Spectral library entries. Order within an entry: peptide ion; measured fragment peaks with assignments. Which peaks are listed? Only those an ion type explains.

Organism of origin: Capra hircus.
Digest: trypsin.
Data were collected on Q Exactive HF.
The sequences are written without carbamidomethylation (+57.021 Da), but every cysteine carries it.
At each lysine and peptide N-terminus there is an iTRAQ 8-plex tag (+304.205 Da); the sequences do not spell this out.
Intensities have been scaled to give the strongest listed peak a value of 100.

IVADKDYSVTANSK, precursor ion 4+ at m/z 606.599
{136.076, 65} [Imm-Y]
{173.093, 9} [internal TA]
{251.103, 9} [internal YS]
{269.678, 7} [y(2)(2+)]
{305.208, 49} [whole tag]
{390.297, 13} [a(1)]
{418.293, 100} [b(1)]
{451.314, 50} [y(1)]
{517.362, 39} [b(2)]
{538.346, 41} [y(2)]
{548.331, 19} [internal DK]
{568.364, 21} [b(5)(2+)]
{588.401, 13} [b(3)]
{625.878, 95} [b(6)(2+)]
{635.364, 15} [y(3)-NH3]
{652.390, 29} [y(3)]
{703.427, 20} [b(4)]
{706.398, 9} [y(4)-NH3]
{707.409, 26} [b(7)(2+)]
{723.424, 14} [y(4)]
{734.394, 14} [internal ADKD]
{741.919, 37} [b(8)-H2O(2+)]
{750.923, 28} [b(8)(2+)]
{807.454, 8} [y(5)-NH3]
{824.480, 10} [y(5)]
How sure: 0.99

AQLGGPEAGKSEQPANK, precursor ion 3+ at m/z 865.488
{101.071, 11} [Imm-Q]
{348.250, 13} [a(1)]
{376.245, 100} [b(1)]
{451.313, 30} [y(1)]
{476.308, 20} [a(2)]
{504.303, 98} [b(2)]
{548.341, 5} [y(2)-NH3]
{565.358, 21} [y(2)]
{589.392, 16} [a(3)]
{617.387, 36} [b(3)]
{636.398, 9} [y(3)]
{674.410, 22} [b(4)]
{731.432, 37} [b(5)]
{733.447, 66} [y(4)]
{844.481, 11} [y(5)-NH3]
{931.518, 12} [b(13)(2+)]
{957.531, 17} [b(7)]
{1028.565, 14} [b(8)]
{1077.567, 12} [y(7)]
{1085.587, 11} [b(9)]
How sure: 0.99